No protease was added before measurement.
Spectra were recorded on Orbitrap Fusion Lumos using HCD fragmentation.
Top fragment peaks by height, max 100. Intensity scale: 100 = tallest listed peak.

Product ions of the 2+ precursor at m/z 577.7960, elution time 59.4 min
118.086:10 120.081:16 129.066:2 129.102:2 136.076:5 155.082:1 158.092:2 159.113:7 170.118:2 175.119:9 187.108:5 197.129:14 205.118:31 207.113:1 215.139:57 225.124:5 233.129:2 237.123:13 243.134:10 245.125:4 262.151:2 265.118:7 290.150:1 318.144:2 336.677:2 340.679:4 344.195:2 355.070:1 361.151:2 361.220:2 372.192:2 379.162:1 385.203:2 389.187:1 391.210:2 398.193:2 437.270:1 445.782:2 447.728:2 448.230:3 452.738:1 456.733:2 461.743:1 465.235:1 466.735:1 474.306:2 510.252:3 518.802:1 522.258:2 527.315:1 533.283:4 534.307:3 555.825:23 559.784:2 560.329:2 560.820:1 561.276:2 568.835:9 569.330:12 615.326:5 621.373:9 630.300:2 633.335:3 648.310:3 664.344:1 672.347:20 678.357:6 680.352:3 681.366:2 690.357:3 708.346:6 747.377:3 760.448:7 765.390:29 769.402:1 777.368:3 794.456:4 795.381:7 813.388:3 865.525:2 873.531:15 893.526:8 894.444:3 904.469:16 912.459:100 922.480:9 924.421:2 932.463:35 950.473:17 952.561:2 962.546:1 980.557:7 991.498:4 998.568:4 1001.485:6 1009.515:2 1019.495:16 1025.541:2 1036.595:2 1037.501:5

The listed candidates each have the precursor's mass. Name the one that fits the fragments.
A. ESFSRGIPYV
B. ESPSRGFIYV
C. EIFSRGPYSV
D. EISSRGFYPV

C, which is EIFSRGPYSV. Matched b and y ions by option: 3 for A, 3 for B, 14 for C and 7 for D.

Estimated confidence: confident, 99%
What each peak is: 118.086 -> y1 | 205.118 -> y2 | 465.235 -> y4 | 522.258 -> y5 | 678.357 -> y6 | 765.390 -> y7 | 912.459 -> y8 | 456.733 -> y8^2+ | 1025.541 -> y9 | 243.134 -> b2 | 633.335 -> b5 | 690.357 -> b6 | 950.473 -> b8 | 1037.501 -> b9 | 187.108 -> y2-H2O | 747.377 -> y7-H2O | 894.444 -> y8-H2O | 447.728 -> y8-H2O^2+ | 225.124 -> b2-H2O | 372.192 -> b3-H2O | 615.326 -> b5-H2O | 672.347 -> b6-H2O | 336.677 -> b6-H2O^2+ | 769.402 -> b7-H2O | 385.203 -> b7-H2O^2+ | 932.463 -> b8-H2O | 466.735 -> b8-H2O^2+ | 1019.495 -> b9-H2O | 510.252 -> b9-H2O^2+ | 215.139 -> a2 | 922.480 -> a8 | 1009.515 -> a9 | 155.082 -> int GP | 318.144 -> int GPY | 391.210 -> int FSR | 448.230 -> int FSRG | 120.081 -> immonium F | 136.076 -> immonium Y